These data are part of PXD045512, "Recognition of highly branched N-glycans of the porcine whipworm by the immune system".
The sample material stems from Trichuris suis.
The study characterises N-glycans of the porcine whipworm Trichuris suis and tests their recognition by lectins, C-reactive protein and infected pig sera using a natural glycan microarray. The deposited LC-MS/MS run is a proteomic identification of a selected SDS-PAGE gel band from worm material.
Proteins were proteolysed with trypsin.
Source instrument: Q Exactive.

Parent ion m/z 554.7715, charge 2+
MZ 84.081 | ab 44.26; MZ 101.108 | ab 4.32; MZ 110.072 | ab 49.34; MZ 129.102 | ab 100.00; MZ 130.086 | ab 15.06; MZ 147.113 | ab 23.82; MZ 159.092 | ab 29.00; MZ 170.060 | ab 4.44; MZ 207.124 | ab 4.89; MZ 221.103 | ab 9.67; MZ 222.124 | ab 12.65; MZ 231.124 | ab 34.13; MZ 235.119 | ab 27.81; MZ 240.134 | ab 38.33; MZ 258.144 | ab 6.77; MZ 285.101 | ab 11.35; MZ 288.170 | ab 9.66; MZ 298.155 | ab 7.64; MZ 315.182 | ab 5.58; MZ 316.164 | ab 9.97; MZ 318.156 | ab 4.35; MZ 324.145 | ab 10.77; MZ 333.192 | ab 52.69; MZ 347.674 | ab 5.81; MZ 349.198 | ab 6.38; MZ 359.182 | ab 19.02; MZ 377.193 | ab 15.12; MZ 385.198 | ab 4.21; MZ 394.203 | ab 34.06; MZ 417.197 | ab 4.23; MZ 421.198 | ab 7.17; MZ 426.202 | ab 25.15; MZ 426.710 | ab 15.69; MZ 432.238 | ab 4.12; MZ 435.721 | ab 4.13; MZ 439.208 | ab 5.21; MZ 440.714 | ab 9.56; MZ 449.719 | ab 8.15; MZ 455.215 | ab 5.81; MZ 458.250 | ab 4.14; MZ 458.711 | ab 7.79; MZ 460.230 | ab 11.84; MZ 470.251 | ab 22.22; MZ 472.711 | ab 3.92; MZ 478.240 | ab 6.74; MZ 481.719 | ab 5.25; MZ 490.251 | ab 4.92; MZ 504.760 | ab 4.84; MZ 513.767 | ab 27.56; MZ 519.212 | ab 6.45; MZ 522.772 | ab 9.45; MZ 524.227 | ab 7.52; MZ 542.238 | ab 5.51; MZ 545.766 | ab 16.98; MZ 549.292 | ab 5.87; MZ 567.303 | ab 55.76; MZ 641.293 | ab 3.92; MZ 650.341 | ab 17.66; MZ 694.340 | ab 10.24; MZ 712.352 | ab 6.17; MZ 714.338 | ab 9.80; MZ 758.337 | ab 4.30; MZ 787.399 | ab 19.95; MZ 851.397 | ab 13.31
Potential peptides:
1. EKHM[Oxidation]PHWK, probability 0.99
Share of listed intensity explained: 75%; Bond coverage: 7 of 7; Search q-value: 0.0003; Measured neutral mass: 1107.528 Da
Interpreted peaks:
MZ 84.081 | ab 44.26 | ion immonium K-NH3; MZ 101.108 | ab 4.32 | ion immonium K; MZ 110.072 | ab 49.34 | ion immonium H; MZ 129.102 | ab 100.00 | ion y(1)-H2O; MZ 130.086 | ab 15.06 | ion y(1)-NH3; MZ 147.113 | ab 23.82 | ion y(1); MZ 159.092 | ab 29.00 | ion immonium W; MZ 170.060 | ab 4.44 | ion none; MZ 207.124 | ab 4.89 | ion int PH-CO; MZ 221.103 | ab 9.67 | ion none; MZ 222.124 | ab 12.65 | ion none; MZ 231.124 | ab 34.13 | ion none; MZ 235.119 | ab 27.81 | ion int PH; MZ 240.134 | ab 38.33 | ion b(2)-H2O; MZ 258.144 | ab 6.77 | ion b(2); MZ 285.101 | ab 11.35 | ion int HM[Oxidation]; MZ 288.170 | ab 9.66 | ion none; MZ 298.155 | ab 7.64 | ion none; MZ 315.182 | ab 5.58 | ion y(2)-H2O; MZ 316.164 | ab 9.97 | ion y(2)-NH3; MZ 318.156 | ab 4.35 | ion none; MZ 324.145 | ab 10.77 | ion int HW; MZ 333.192 | ab 52.69 | ion y(2); MZ 347.674 | ab 5.81 | ion none; MZ 349.198 | ab 6.38 | ion none; MZ 359.182 | ab 19.02 | ion none; MZ 377.193 | ab 15.12 | ion b(3)-H2O; MZ 385.198 | ab 4.21 | ion none; MZ 394.203 | ab 34.06 | ion y(6)-CH4SO²⁺; MZ 417.197 | ab 4.23 | ion none; MZ 421.198 | ab 7.17 | ion int PHW; MZ 426.202 | ab 25.15 | ion y(6)²⁺; MZ 426.710 | ab 15.69 | ion none; MZ 432.238 | ab 4.12 | ion none; MZ 435.721 | ab 4.13 | ion none; MZ 439.208 | ab 5.21 | ion none; MZ 440.714 | ab 9.56 | ion none; MZ 449.719 | ab 8.15 | ion none; MZ 455.215 | ab 5.81 | ion none; MZ 458.250 | ab 4.14 | ion y(7)-CH4SO²⁺; MZ 458.711 | ab 7.79 | ion none; MZ 460.230 | ab 11.84 | ion none; MZ 470.251 | ab 22.22 | ion y(3); MZ 472.711 | ab 3.92 | ion b(7)-H2O²⁺; MZ 478.240 | ab 6.74 | ion b(4)-CH4SO; MZ 481.719 | ab 5.25 | ion b(7)²⁺; MZ 490.251 | ab 4.92 | ion y(7)²⁺; MZ 504.760 | ab 4.84 | ion none; MZ 513.767 | ab 27.56 | ion none; MZ 519.212 | ab 6.45 | ion int HM[Oxidation]PH; MZ 522.772 | ab 9.45 | ion p-CH4SO²⁺; MZ 524.227 | ab 7.52 | ion b(4)-H2O; MZ 542.238 | ab 5.51 | ion b(4); MZ 545.766 | ab 16.98 | ion p-H2O²⁺; MZ 549.292 | ab 5.87 | ion y(4)-H2O; MZ 567.303 | ab 55.76 | ion y(4); MZ 641.293 | ab 3.92 | ion none; MZ 650.341 | ab 17.66 | ion y(5)-CH4SO; MZ 694.340 | ab 10.24 | ion none; MZ 712.352 | ab 6.17 | ion b(6)-CH4SO; MZ 714.338 | ab 9.80 | ion y(5); MZ 758.337 | ab 4.30 | ion b(6)-H2O; MZ 787.399 | ab 19.95 | ion y(6)-CH4SO; MZ 851.397 | ab 13.31 | ion y(6)